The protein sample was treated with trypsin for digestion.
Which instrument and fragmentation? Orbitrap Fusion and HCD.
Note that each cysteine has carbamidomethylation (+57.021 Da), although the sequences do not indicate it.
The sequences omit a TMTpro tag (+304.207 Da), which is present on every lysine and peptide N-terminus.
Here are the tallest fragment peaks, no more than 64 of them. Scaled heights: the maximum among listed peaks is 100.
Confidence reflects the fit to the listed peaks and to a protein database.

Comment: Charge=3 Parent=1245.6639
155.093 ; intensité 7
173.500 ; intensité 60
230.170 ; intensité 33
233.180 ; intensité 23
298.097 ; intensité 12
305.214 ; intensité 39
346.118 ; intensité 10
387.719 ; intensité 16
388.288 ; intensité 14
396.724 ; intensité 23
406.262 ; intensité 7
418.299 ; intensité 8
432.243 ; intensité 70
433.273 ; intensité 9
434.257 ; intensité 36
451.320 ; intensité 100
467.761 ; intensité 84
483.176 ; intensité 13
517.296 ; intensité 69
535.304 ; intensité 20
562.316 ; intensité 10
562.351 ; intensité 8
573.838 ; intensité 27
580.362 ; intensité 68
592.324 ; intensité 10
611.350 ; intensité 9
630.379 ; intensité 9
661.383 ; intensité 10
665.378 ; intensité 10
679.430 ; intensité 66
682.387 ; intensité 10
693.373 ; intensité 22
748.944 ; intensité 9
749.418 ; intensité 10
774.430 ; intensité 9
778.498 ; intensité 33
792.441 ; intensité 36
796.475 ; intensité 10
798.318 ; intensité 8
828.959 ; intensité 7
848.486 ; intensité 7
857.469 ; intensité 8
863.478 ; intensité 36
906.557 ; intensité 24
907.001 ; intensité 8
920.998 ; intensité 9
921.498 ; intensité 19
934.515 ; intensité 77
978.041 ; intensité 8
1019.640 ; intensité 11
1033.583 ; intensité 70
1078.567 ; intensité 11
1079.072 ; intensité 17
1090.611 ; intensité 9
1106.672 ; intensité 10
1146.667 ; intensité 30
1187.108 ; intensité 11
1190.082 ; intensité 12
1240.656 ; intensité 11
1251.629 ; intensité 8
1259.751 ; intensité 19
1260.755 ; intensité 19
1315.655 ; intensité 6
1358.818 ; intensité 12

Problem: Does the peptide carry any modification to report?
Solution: None to report.

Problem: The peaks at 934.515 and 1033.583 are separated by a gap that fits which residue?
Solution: The difference is 99.068, which corresponds to valine (V), residue mass 99.068.

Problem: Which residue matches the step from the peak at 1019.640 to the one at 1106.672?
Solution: Gap 87.032: serine (S), residue mass 87.032.

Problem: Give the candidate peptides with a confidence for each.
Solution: ETGTVAAVILVHCGQLSDSEEQSLQVVEK
Confidence: high, 99%

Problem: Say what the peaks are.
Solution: internal-HC at 298.097, intact tag at 305.214, internal-CGQ at 346.118, a1 at 406.262, b1 at 434.257, y1 at 451.320, internal-HCGQ at 483.176, b2-H2O at 517.296, b2 at 535.304, y2-H2O at 562.351, y2 at 580.362, b3 at 592.324, a4 at 665.378, y3 at 679.430, y9 2+ at 682.387, b4 at 693.373, b5-H2O at 774.430, y4 at 778.498, b5 at 792.441, b6 at 863.478, y5 at 906.557, b15 2+ at 920.998, b15 2+ M+1 at 921.498, b7 at 934.515, y6 at 1019.640, b8 at 1033.583, b18 2+ at 1078.567, b18 2+ M+1 at 1079.072, y7 at 1106.672, b9 at 1146.667, b10 at 1259.751, b10 M+1 at 1260.755, b11 at 1358.818

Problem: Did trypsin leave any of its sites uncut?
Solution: The peptide contains none.

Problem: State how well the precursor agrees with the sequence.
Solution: Calc. m/z 1245.6637, error +0.1 ppm.

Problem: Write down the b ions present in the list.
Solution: b1, b2, b3, b4, b5, b6, b7, b8, b9, b10, b11, b15 and b18.